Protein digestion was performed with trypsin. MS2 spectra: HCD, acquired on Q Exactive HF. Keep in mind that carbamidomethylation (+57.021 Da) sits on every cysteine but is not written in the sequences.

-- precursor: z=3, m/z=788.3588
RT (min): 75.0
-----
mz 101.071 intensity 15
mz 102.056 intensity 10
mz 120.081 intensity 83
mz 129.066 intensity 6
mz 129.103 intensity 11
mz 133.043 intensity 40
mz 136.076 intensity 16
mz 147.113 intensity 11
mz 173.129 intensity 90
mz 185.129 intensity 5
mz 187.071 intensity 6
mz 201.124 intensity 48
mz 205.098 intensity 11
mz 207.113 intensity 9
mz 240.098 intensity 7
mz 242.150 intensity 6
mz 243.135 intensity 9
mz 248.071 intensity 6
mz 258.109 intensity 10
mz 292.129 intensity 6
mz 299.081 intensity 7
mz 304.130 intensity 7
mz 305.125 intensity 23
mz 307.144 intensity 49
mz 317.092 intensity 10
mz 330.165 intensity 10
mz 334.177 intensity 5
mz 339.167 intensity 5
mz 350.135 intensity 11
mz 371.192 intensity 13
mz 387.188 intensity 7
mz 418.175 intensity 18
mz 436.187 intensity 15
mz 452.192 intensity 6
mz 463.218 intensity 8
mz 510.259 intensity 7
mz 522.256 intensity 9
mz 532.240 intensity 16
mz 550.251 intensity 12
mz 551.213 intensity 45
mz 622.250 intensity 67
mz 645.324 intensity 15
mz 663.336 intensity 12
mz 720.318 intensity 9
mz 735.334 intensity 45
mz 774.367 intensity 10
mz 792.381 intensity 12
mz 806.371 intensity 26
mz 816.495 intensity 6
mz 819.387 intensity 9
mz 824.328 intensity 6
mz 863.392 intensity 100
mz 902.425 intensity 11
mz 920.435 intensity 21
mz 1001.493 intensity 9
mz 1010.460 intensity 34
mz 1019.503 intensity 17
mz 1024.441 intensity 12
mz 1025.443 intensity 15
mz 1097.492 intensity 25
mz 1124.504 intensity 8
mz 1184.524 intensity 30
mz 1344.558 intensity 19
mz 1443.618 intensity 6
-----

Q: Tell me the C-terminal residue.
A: K (lysine).

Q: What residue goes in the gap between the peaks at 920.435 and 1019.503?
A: Observed difference: 99.068. Matching residue: valine (V). Residue mass: 99.068.

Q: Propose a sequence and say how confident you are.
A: TVEGYLEQVCSSFGALADECK (confidence 99%)

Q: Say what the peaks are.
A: Imm-Q (101.07), Imm-E (102.06), Imm-F (120.08), GA internal (129.07), y1-H2O+ (129.10), Imm-C(cam) (133.04), Imm-Y (136.08), y1+ (147.11), a2+ (173.13), AL internal (185.13), EG internal (187.07), b2+ (201.12), FG internal (205.10), EQ-H2O internal (240.10), GAL internal (242.15), LE internal (243.14), CS internal (248.07), EQ internal (258.11), SFG internal (292.13), y2+ (307.14), b3+ (330.17), GYL internal (334.18), EGY internal (350.14), LEQ internal (371.19), b4+ (387.19), y3-H2O+ (418.18), y3+ (436.19), EGYL internal (463.22), a5+ (522.26), b5-H2O+ (532.24), b5+ (550.25), y4+ (551.21), y5+ (622.25), b6-H2O+ (645.32), b6+ (663.34), y6+ (735.33), b7-H2O+ (774.37), b7+ (792.38), y7+ (806.37), y8+ (863.39), b8-H2O+ (902.43), b8+ (920.44), b9-H2O+ (1001.49), y9+ (1010.46), b9+ (1019.50), y10+ (1097.49), y11+ (1184.52), y12+ (1344.56), y13+ (1443.62)

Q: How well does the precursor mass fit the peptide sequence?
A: theoretical_mz=788.3558; error=+3.7 ppm.

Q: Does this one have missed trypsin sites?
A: None were missed.

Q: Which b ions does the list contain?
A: b2, b3, b4, b5, b6, b7, b8 and b9.